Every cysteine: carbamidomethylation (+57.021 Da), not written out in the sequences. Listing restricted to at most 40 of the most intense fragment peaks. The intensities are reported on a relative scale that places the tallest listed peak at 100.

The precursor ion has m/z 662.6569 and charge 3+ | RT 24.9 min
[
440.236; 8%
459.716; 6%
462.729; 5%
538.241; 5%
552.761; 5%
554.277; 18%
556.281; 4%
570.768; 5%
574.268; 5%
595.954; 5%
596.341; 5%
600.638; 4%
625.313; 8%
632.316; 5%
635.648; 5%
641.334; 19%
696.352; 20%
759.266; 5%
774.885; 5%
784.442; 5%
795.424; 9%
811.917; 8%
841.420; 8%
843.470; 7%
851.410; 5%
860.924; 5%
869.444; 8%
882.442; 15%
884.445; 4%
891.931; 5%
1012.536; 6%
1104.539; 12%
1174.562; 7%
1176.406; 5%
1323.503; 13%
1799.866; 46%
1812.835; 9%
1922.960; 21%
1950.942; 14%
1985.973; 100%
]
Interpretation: SVTAM[Oxidation]RLAEESVAANHQR (90%)
PTMs: oxidation on M5
Formula: C80H136N28O29S
Calculated mass: 1984.9749 Da
Mass error: -13.1 ppm
Intensity explained: 63%
Backbone bonds with an ion: 8 of 17
Assignments: {"precursor": 1985.97, "y16": 1799.87, "y6": 696.35, "precursor-CH4SO+++": 641.33, "y4": 554.28, "y8": 882.44, "b10": 1104.54, "y7": 795.42, "y3": 440.24, "y15-NH3++": 841.42, "y5": 625.31, "b11-NH3": 1174.56, "b10++": 552.76, "y16-NH3++": 891.93, "y10++": 570.77}

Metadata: Protein digestion was performed with trypsin. Measured on timsTOF Pro.